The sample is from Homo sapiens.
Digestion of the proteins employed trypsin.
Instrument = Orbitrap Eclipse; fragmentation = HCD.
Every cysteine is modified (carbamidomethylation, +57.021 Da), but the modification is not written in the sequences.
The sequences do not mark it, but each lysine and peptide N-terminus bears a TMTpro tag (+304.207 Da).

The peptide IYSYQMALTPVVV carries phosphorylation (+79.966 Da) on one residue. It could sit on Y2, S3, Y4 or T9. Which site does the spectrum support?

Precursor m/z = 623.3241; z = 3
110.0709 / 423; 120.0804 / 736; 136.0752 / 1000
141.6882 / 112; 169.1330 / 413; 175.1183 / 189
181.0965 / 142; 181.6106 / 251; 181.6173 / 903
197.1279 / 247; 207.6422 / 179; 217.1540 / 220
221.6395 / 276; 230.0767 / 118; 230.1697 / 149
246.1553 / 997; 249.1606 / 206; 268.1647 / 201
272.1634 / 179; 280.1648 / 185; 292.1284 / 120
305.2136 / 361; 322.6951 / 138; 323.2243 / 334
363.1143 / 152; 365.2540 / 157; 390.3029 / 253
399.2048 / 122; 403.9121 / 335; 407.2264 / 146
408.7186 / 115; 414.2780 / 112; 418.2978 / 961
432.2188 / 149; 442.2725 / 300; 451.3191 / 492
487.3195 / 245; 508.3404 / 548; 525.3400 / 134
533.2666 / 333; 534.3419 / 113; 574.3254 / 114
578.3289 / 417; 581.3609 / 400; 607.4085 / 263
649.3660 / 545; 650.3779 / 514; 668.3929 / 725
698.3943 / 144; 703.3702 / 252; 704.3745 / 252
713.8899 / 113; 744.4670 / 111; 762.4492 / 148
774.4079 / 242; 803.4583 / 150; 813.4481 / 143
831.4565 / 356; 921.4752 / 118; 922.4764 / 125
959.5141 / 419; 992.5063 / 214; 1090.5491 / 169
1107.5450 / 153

The modification must be on T9, not on Y4, to fit b4 at 831.4565, b5 at 959.5141 and b6 at 1090.5491. b3 at 668.3929, b4 at 831.4565 and b5 at 959.5141 can be matched with the modification on T9, but not with it on S3. Fits T9, not Y2: b2 at 581.3609, b3 at 668.3929 and b5 at 959.5141. The modified site is T9, giving IYSYQMALT(ph)PVVV.

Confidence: 99%
Peak identities:
  136.0752 imm Y
  217.1540 y2
  305.2136 tag ion
  390.3029 a1
  418.2978 b1
  581.3609 b2
  650.3779 b3-H2O
  668.3929 b3
  803.4583 a4
  813.4481 b4-H2O
  831.4565 b4
  959.5141 b5
  1090.5491 b6